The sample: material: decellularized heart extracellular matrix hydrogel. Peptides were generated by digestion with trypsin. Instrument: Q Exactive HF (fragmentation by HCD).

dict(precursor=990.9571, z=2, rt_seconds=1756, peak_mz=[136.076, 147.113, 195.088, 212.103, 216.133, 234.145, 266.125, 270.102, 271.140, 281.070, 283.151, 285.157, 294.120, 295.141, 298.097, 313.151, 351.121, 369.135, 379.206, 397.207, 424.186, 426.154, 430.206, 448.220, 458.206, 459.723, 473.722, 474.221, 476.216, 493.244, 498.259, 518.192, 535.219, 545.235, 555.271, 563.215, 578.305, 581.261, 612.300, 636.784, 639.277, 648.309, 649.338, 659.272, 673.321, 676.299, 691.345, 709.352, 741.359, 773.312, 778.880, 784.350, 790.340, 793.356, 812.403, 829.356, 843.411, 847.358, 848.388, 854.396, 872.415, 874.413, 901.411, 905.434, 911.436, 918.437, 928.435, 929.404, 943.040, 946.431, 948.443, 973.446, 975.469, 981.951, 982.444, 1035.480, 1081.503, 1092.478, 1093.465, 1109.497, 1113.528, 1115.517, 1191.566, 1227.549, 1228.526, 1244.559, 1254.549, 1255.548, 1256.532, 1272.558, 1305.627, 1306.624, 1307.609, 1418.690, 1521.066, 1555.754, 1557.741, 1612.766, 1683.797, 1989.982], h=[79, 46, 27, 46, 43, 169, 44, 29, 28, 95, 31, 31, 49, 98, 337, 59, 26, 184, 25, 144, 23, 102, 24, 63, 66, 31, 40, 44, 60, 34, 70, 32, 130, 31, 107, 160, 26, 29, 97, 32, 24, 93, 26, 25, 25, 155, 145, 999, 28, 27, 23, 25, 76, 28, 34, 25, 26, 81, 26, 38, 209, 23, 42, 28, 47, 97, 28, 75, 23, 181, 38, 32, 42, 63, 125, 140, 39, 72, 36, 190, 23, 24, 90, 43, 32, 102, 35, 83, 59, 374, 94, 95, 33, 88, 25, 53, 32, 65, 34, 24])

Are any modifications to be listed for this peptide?
Yes. Reportable: carbamidomethylation on C1.

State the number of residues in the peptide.
Peptide length = 18 residues.

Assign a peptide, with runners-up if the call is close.
#1 C(+57.02)HAGHLNGVYYPGGTYSK - 99%

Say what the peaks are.
136.076 immonium Y | 147.113 y1+ | 195.088 int GH | 212.103 int PGG | 216.133 y2-H2O+ | 234.145 y2+ | 266.125 int HAG | 270.102 a2+ | 271.140 int NGV | 285.157 int LNG | 298.097 b2+ | 313.151 int PGGT | 351.121 b3-H2O+ | 369.135 b3+ | 379.206 int AGHL | 397.207 y3+ | 424.186 int YYP | 426.154 b4+ | 473.722 b9++ | 474.221 b9++ isotope | 476.216 int PGGTY | 498.259 y4+ | 535.219 a5+ | 555.271 y5+ | 563.215 b5+ | 612.300 y6+ | 636.784 b11++ | 676.299 b6+ | 691.345 y7-H2O+ | 709.352 y7+ | 773.312 b7-NH3+ | 784.350 b15-NH3++ | 790.340 b7+ | 829.356 b8-H2O+ | 847.358 b8+ | 854.396 y8-H2O+ | 872.415 y8+ | 918.437 a9+ | 929.404 b9-NH3+ | 946.431 b9+ | 981.951 p-H2O++ | 982.444 p-NH3++ | 1035.480 y9+ | 1081.503 a10+ | 1092.478 b10-NH3+ | 1109.497 b10+ | 1191.566 y11+ | 1244.559 a11+ | 1254.549 b11-H2O+ | 1272.558 b11+ | 1305.627 y12+ | 1306.624 y12+ isotope | 1418.690 y13+ | 1555.754 y14+ | 1612.766 y15+ | 1683.797 y16+